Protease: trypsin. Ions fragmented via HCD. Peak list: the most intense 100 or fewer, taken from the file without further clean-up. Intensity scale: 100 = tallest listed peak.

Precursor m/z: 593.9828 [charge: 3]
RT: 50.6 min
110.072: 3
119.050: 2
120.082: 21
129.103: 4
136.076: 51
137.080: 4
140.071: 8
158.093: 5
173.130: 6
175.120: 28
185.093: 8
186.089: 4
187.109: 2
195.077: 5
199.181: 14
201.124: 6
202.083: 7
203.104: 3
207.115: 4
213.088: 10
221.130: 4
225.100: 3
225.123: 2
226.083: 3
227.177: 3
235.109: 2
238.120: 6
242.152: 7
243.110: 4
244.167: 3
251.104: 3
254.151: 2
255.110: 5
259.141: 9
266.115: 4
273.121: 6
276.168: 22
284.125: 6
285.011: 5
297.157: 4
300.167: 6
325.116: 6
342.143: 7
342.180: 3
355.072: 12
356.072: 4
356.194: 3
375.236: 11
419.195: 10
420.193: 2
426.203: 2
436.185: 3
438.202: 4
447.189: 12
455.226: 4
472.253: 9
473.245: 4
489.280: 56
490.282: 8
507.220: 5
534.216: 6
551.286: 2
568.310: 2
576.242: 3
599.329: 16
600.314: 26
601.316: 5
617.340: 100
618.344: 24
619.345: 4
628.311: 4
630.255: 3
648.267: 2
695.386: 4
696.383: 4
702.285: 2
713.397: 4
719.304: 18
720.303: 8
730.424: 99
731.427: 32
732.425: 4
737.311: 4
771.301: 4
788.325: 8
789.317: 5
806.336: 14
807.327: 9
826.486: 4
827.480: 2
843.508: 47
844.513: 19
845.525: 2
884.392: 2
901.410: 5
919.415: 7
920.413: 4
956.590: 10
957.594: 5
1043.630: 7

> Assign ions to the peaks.
175.12 = y1, 276.17 = y2, 375.24 = y3, 489.28 = y4, 617.34 = y5, 730.42 = y6, 843.51 = y7, 956.59 = y8, 1043.63 = y9, 737.31 = b7, 158.09 = y1-NH3, 259.14 = y2-NH3, 472.25 = y4-NH3, 599.33 = y5-H2O, 600.31 = y5-NH3, 300.17 = y5-H2O(2+), 713.40 = y6-NH3, 826.49 = y7-NH3, 213.09 = b2-H2O, 284.13 = b3-H2O, 447.19 = b4-H2O, 534.22 = b5-H2O, 648.27 = b6-H2O, 719.30 = b7-H2O, 806.34 = b8-H2O, 807.33 = b8-NH3, 919.42 = b9-H2O, 203.10 = a2, 173.13 = internal-SL-CO, 186.09 = internal-NA, 199.18 = internal-LL-CO, 201.12 = internal-SL, 202.08 = internal-SN, 207.12 = internal-AY-CO, 227.18 = internal-LL, 235.11 = internal-AY, 242.15 = internal-IQ, 243.11 = internal-QN, 251.10 = internal-YS, 255.11 = internal-SNA-H2O, 273.12 = internal-SNA, 342.18 = internal-QNV, 356.19 = internal-IQN, 436.19 = internal-AYSN, 136.08 = immonium Y, 137.08 = immonium Y 13C, 490.28 = y4 13C, 601.32 = y5-NH3 13C, 618.34 = y5 13C, 619.35 = y5 13C2, 720.30 = b7-H2O 13C, 731.43 = y6 13C, 732.43 = y6 13C2, 844.51 = y7 13C, 920.41 = b9-H2O 13C, 957.59 = y8 13C

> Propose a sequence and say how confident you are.
1. ETAYSNASLLIQNVTR [0.99]